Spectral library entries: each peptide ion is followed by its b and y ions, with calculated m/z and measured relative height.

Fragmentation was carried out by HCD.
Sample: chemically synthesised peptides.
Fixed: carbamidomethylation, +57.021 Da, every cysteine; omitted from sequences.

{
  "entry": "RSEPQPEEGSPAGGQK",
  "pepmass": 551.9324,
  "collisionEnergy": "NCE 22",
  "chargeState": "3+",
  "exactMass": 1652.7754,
  "peak_mz": [279.156,299.651,322.672,348.177,373.183,389.214,412.698,415.704,460.251,470.236,477.220,505.731,528.751,549.247,557.304,598.294,641.307,644.336,701.358,824.390,830.400,953.432,959.443,1010.454,1056.496,1097.486],
  "int": [100,150,20,50,110,20,120,20,10,20,110,70,1000,110,250,950,20,60,260,60,210,20,30,20,170,30],
  "ann": ["y6^2","b5^2","y7^2","b6^2","b3","y4","b7^2","y9^2","y5","b4","b8^2","b9^2","y11^2","b10^2","y6","b5","y13^2","y7","y8","b7","y9","b8","y10","b9","y11","b10"]
}

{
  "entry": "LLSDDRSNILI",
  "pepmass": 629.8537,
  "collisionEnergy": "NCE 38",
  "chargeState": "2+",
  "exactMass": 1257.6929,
  "peak_mz": [132.102,227.175,245.186,700.362,715.446,830.473,901.437,945.500,1014.521,1032.532,1127.605,1145.616],
  "int": [130,170,140,60,50,210,1000,80,390,680,80,130],
  "ann": ["y1","b2","y2","b6","y6","y7","b8","y8","b9","y9","b10","y10"]
}

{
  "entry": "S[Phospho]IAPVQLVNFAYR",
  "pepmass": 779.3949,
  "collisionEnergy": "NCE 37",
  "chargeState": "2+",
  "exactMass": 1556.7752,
  "peak_mz": [175.119,281.090,338.182,352.127,409.219,556.288,603.835,639.354,670.331,769.399,882.483,1010.542,1109.610,1206.663,1277.700],
  "int": [120,250,80,150,100,130,60,20,450,610,680,960,300,1000,70],
  "ann": ["y1","b2","y2","b3","y3","y4","y10^2","y11^2","y5","y6","y7","y8","y9","y10","y11"]
}

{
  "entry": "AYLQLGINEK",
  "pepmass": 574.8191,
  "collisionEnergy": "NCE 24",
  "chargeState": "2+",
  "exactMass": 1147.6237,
  "peak_mz": [147.113,235.108,276.155,348.192,390.198,401.227,457.769,476.250,503.282,539.301,560.304,589.334,646.356,673.388,759.440,801.446,914.531,1002.525,1077.594],
  "int": [40,990,50,370,230,70,660,220,100,130,1000,190,50,850,50,730,760,20,10],
  "ann": ["y1","b2","y2","b3","y3","y7^2","y8^2","b4","y4","y9^2","y5","b5","b6","y6","b7","y7","y8","b9","y9"]
}

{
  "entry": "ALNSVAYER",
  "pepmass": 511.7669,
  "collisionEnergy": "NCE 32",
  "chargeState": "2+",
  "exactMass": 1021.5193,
  "peak_mz": [175.119,185.128,299.171,304.162,386.203,467.225,538.262,637.330,724.362,838.405,951.489],
  "int": [140,330,80,40,50,170,850,350,480,1000,10],
  "ann": ["y1","b2","b3","y2","b4","y3","y4","y5","y6","y7","y8"]
}

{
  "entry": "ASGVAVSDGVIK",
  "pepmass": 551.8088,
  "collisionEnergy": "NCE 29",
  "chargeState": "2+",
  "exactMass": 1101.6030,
  "peak_mz": [147.113,159.076,216.098,260.197,315.166,359.211,386.203,416.287,485.272,531.314,618.346,717.414,788.451,887.520,944.541,1031.573],
  "int": [30,100,110,70,190,10,90,90,20,50,380,400,1000,50,180,20],
  "ann": ["y1","b2","b3","y2","b4","y7^2","b5","y4","b6","y5","y6","y7","y8","y9","y10","y11"]
}

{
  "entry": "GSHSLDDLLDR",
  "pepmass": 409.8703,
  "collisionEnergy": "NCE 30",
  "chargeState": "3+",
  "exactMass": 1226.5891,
  "peak_mz": [175.119,202.119,282.120,290.146,356.648,369.152,403.230,482.236,516.314,597.263,631.341,712.290,825.374],
  "int": [390,60,80,440,30,110,1000,60,130,110,80,460,60],
  "ann": ["y1","y3^2","b3","y2","b7^2","b4","y3","b5","y4","b6","y5","b7","b8"]
}

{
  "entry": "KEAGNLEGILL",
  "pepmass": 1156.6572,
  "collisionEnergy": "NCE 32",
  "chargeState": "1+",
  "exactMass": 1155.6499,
  "peak_mz": [245.186,258.145,329.182,386.203,500.246,613.330,742.373,799.394,912.479,1025.563],
  "int": [50,80,110,70,220,410,540,450,1000,590],
  "ann": ["y2","b2","b3","b4","b5","b6","b7","b8","b9","b10"]
}

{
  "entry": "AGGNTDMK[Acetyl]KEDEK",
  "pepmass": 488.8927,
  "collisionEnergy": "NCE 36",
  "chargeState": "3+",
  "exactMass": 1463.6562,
  "peak_mz": [129.066,147.113,186.087,276.155,300.130,324.664,391.182,409.716,475.237,520.225,532.750,583.274,640.295,648.320,668.806,697.317,818.425,949.466,1064.493,1165.541],
  "int": [740,510,100,1000,30,10,310,90,280,500,210,340,160,590,160,380,500,430,370,150],
  "ann": ["b2","y1","b3","y2","b4","y5^2","y3","y6^2","y7^2","y4","y8^2","y9^2","y10^2","y5","y11^2","y12^2","y6","y7","y8","y9"]
}